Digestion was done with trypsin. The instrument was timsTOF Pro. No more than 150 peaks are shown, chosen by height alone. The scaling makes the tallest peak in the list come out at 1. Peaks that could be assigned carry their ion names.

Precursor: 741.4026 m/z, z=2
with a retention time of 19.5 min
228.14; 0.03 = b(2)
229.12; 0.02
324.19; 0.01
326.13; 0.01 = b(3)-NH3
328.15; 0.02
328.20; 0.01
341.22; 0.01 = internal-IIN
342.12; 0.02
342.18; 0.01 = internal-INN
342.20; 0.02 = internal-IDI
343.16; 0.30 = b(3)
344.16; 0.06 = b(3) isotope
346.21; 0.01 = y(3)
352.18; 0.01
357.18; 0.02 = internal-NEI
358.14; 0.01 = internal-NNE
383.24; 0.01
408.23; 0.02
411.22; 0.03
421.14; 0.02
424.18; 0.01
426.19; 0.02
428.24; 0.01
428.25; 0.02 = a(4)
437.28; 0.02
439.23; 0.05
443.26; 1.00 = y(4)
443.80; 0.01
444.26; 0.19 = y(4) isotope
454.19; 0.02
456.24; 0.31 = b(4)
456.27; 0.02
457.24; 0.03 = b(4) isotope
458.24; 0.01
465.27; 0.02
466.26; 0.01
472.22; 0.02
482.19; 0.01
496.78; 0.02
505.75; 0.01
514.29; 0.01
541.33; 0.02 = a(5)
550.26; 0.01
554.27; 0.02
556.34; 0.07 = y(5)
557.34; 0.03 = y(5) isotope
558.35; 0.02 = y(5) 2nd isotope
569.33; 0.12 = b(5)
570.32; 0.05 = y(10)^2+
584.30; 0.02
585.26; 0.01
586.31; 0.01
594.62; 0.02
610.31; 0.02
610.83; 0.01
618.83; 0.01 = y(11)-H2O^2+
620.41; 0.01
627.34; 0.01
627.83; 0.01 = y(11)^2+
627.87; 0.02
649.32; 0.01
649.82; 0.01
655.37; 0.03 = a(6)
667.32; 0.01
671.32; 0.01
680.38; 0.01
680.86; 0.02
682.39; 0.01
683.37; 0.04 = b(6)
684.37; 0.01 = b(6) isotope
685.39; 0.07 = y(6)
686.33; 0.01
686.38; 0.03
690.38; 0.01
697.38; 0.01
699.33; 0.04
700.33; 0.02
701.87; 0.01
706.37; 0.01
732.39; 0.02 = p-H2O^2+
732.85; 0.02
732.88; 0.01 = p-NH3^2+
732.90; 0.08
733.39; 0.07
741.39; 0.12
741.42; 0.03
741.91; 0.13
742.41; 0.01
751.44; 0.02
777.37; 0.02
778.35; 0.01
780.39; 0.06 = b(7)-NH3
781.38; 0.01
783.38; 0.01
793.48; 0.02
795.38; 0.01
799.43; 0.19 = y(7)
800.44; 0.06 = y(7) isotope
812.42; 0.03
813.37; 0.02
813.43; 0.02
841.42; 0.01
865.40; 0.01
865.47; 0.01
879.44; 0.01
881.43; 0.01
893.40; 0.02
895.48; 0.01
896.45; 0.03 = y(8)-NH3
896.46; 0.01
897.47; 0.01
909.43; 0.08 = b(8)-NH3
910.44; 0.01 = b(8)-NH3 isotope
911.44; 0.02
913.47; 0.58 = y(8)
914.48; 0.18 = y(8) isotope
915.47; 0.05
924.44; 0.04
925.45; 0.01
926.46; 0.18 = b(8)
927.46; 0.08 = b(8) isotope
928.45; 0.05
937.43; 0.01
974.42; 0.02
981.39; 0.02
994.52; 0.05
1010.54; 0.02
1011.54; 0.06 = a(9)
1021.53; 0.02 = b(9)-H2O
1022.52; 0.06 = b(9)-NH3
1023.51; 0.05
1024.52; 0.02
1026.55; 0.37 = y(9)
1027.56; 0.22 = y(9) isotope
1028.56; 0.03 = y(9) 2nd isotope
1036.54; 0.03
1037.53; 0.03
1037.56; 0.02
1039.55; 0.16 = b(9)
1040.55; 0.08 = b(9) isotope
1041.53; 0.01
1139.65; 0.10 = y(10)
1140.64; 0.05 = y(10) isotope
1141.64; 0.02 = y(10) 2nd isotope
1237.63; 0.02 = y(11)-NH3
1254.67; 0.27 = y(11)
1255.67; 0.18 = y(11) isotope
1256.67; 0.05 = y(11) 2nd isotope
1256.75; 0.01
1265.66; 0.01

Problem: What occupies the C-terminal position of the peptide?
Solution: The residue is lysine (K).

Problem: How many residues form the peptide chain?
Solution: The peptide has 13 residues.

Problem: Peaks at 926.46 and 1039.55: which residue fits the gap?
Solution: The residue mass of leucine or isoleucine (L/I) is 113.08, which matches the gap of 113.09.

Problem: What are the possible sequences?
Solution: NIDIINNEIPQAK
Confidence: confident, 99%

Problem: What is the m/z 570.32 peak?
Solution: At m/z 570.32: y(10)^2+, corresponding to the last 10 residues (IINNEIPQAK), charge 2+.